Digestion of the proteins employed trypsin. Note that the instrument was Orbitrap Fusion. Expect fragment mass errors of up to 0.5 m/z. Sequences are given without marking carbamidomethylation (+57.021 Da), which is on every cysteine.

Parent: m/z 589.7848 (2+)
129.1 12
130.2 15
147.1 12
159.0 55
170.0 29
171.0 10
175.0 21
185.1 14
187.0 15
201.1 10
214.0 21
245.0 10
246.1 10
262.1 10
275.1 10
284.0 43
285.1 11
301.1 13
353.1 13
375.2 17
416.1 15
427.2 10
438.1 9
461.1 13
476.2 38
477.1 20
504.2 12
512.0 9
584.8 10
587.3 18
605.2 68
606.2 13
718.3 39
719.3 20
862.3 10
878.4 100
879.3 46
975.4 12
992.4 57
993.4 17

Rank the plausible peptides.
WNCLETISR
P(correct): 99%
Next best: none found

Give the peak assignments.
y7 (878.4); y5 (605.2); y8 (992.4); y7 iso1 (879.3); b2-NH3 (284.0); y6 (718.3); y4 (476.2); y1 (175.0); y6 iso1 (719.3); y5-H2O (587.3); y3 (375.2); y8 iso1 (993.4); b3 (461.1); y5 iso1 (606.2); b2 (301.1); y8-NH3 (975.4); y2 (262.1); y2-NH3 (245.0)

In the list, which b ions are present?
b2 and b3.